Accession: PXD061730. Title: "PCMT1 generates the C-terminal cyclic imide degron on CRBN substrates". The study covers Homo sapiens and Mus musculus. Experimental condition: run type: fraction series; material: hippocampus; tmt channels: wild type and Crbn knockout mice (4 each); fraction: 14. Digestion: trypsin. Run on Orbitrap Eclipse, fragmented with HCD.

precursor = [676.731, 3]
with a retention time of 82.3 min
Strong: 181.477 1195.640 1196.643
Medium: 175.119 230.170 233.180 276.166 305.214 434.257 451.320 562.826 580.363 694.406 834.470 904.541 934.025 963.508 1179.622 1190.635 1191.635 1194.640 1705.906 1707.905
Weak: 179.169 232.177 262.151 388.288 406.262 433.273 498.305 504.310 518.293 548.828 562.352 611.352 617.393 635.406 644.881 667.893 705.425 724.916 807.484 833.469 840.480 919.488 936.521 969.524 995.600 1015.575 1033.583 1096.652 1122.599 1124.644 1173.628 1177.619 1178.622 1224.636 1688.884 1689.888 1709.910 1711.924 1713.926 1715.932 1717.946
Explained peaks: 451.320 [y1 +K[TMTpro]], 580.363 [y2 +E], 694.406 [y3 +N], 807.484 [y4 +L], 904.541 [y5 +P], 1033.583 [y6 +E], 434.257 [b1 +[TMTpro]-E], 995.600 [b3 +K[TMTpro]E], 498.305 [b3 2+], 1124.644 [b4 +E], 562.826 [b4 2+], 611.352 [b5 2+ +P], 667.893 [b6 2+ +L], 724.916 [b7 2+ +N], 562.352 [y2-H2O], 1015.575 [y6-H2O], 406.262 [a1], 1096.652 [a4], 305.214 [intact tag]
Likeliest peptide: [TMTpro]-EK[TMTpro]EEPLNEK[TMTpro] (confidence 99%)
Modifications: a TMTpro tag on the N-terminus, a TMTpro tag on K2 and a TMTpro tag on K9
Monoisotopic mass: 2027.1721 Da
Matched intensity: 26%
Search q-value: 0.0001
Protein match: Mitochondrial inner membrane m-AAA protease component AFG3L2 (Afg3l2, Q8JZQ2)
Precursor neutral mass: 2027.171 Da
Order not shown by the fragments: K2-E3